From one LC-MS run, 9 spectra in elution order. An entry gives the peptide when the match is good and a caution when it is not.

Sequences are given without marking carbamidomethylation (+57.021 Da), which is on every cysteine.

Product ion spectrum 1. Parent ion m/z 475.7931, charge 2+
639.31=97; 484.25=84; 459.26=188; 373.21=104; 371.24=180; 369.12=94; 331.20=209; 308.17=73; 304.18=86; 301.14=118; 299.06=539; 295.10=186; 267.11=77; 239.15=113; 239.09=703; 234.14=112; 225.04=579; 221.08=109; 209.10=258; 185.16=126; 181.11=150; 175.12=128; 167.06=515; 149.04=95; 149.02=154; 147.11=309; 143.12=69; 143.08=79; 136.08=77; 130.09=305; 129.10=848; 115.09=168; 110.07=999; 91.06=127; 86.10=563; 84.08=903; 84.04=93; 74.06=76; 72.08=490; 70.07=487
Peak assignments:
147.11	y1 +K
234.14	y2 +S
331.20	y3 +P
209.10	b2 +HA
129.10	y1-H2O
130.09	y1-NH3
304.18	b3-H2O
181.11	a2
70.07	immonium P
84.08	immonium K-NH3
86.10	immonium L/I
110.07	immonium H
Hits:
#1 HALLGKPSK, probability 0.99
Calculated mass: 949.5709 Da | Measured neutral mass: 949.572 Da | Residues the ladder does not order: H1-A2, L3-K6

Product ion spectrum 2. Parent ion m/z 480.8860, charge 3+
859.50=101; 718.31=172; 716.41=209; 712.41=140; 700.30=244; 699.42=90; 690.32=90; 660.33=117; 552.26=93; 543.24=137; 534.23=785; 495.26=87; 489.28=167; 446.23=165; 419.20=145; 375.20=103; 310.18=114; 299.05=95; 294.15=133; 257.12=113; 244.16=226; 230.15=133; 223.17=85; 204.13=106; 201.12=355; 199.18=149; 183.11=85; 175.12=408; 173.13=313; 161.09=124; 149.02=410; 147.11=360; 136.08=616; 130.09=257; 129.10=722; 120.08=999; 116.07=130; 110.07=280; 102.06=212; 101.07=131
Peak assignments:
147.11	y1 +K
294.15	y2 +M(ox)
419.20	b3 +RFD
534.23	b4 +D
718.31	b6 +PS
129.10	y1-H2O
130.09	y1-NH3
230.15	y2-CH4SO
700.30	b6-H2O
690.32	a6
101.07	immonium Q
120.08	immonium F
Hits:
#1 RFDDPSVQSDM(ox)K, probability 0.90
Calculated mass: 1439.6351 Da | Measured neutral mass: 1439.636 Da | Residues the ladder does not order: R1-D3, P5-S6, V7-D10

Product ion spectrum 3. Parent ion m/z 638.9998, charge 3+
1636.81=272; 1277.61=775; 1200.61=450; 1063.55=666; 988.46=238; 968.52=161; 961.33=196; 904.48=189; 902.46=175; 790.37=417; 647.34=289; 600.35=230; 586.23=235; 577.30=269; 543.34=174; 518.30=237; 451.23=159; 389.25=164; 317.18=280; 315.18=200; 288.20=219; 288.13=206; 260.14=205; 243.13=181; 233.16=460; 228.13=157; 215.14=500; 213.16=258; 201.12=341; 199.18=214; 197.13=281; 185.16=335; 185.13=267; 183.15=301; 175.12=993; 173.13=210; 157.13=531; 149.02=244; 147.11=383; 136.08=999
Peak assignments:
175.12	y1 +R
288.20	y2 +L
1063.55	y10
1200.61	y11 +H
1636.81	y16-H2O
233.16	a2
Hits:
#1 FLQGPATHGTFGTPQSLR, probability 0.90
Calculated mass: 1913.9748 Da | Measured neutral mass: 1913.978 Da | Residues the ladder does not order: F1-T7, G9-S16

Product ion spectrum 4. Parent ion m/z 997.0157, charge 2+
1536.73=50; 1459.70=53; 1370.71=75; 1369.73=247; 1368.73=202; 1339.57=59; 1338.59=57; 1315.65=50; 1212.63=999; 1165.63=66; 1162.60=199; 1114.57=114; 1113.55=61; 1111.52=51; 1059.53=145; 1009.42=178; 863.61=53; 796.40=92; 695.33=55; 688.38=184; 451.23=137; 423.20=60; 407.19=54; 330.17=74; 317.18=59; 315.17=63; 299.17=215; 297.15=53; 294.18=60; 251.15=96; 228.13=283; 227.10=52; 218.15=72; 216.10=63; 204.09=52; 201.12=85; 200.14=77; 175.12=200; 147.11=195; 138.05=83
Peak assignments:
175.12	y1 +R
688.38	y8
1212.63	y13
1368.73	y15 +GV
228.13	b2 +NL
796.40	b16 2+
200.14	a2
216.10	int. ASG
251.15	int. HL
299.17	int. GAGI
1369.73	y15 13C
Hits:
#1 NLM(ox)HLGVPAIQDASGAGIGR, probability 0.90
Calculated mass: 1992.0211 Da | Measured neutral mass: 1992.017 Da | Residues the ladder does not order: N1-L2, M3-L5, G6-V7, P8-D12, A13-A16, G17-G19

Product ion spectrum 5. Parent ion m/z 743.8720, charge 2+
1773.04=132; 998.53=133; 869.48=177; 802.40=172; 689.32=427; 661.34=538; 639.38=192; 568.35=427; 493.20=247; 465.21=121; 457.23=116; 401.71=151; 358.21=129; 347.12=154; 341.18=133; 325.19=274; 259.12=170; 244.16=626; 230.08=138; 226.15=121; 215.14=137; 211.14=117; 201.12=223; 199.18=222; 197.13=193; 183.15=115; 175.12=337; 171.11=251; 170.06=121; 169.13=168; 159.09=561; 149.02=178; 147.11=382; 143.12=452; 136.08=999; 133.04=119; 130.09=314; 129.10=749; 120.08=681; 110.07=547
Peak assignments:
147.11	y1 +K
244.16	y2 +P
347.12	b2 +WC
129.10	y1-H2O
130.09	y1-NH3
226.15	y2-H2O
133.04	immonium C(cam)
159.09	immonium W
Hits:
#1 WCVQADLVAAEPK, probability 0.90
Calculated mass: 1485.7286 Da | Measured neutral mass: 1485.729 Da | Residues the ladder does not order: W1-C2, V3-E11

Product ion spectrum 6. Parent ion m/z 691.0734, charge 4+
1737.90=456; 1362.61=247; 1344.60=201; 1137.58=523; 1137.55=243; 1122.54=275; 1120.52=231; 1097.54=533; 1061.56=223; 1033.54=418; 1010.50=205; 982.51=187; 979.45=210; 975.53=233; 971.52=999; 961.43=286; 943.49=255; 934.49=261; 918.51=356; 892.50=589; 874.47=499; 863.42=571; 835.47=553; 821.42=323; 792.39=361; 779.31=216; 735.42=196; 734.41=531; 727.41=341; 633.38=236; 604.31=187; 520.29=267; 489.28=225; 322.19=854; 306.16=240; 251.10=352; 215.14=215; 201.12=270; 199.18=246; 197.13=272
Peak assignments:
489.28	y4
604.31	y5 +D
792.39	y7 +TS
863.42	y8 +A
1010.50	y9 +F
779.31	b7-NH3
1362.61	b13-H2O
Hits:
#1 QLCAEHGISPEGTLEEFATSDADRK, probability 0.60
#2 anything else, probability 0.40
Measured neutral mass: 2760.264 Da

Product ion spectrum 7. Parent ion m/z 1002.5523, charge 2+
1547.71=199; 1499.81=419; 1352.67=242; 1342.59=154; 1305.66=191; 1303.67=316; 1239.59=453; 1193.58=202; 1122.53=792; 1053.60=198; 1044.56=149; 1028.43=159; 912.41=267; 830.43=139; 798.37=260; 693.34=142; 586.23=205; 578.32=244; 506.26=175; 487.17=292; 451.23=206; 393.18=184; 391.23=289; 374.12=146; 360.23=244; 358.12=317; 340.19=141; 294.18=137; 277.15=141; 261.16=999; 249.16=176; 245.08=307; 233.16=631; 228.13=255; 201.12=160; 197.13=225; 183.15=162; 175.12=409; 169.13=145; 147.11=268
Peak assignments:
147.11	y1 +K
294.18	y2 +F
391.23	y3 +P
1303.67	y11
261.16	b2 +IF
360.23	b3 +V
277.15	y2-NH3
233.16	a2
340.19	int. PEI
Hits:
#1 IFVVNKPEILQCTAPFK, probability 0.90
Calculated mass: 2003.0914 Da | Measured neutral mass: 2003.090 Da | Residues the ladder does not order: I1-F2, V4-K6, P7-A14

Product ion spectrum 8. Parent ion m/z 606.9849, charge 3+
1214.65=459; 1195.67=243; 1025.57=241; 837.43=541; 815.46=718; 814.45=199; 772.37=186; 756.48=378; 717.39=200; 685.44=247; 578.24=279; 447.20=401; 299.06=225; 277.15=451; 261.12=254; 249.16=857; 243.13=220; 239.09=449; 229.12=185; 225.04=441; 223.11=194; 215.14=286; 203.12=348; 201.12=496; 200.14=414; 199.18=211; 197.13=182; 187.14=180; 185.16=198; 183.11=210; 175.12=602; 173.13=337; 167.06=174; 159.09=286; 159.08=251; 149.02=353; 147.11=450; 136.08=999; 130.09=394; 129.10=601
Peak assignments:
147.11	y1 +K
1025.57	y9
1195.67	y11 +GL
159.08	b2 +TG
129.10	y1-H2O
130.09	y1-NH3
Hits:
#1 TGNFGFGLTEHIDLGLK, probability 0.90
Calculated mass: 1817.9312 Da | Measured neutral mass: 1817.933 Da | Residues the ladder does not order: T1-G2, N3-F6, G7-L8, T9-L16

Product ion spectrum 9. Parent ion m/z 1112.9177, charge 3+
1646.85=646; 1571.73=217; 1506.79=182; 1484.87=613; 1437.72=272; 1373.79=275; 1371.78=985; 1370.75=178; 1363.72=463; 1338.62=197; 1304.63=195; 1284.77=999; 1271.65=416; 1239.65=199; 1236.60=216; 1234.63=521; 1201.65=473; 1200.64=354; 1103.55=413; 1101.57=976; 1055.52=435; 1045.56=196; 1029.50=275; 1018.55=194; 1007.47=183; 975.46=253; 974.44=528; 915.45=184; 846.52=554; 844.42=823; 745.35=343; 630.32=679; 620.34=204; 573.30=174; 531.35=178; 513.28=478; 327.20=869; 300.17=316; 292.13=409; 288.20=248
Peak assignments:
620.34	b5
1103.55	b10-NH3
Hits:
#1 LLTEYSDGKLQLEPHAAHLLYIANRWER, probability 0.50
#2 NVIWVEDEKEGYVLADIKDTTGDTITVALK picked at isotope +1, probability 0.10
#3 EITSERPEVVVFFIPNAAHLIPSEEQWAK, probability 0.05
#4 anything else, probability 0.35
Different peptides fit this precursor.
Measured neutral mass: 3335.731 Da

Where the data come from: Sample source (organism): Schistosoma mansoni. The study maps the proteins of the esophagus and gut of adult Schistosoma mansoni to find vaccine candidates targeted by protective immunity. Dissected esophageal fragments and male heads were compared by shotgun proteomics with the posterior third of the male body, used as a reference proteome for relative quantification. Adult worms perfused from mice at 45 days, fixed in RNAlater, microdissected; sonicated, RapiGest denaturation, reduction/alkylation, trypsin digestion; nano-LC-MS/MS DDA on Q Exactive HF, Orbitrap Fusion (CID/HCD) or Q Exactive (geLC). Conditions of this sample: material: male posterior third (back end); time: adult, 45 days after mouse infection; sex: male. The digesting enzyme was trypsin.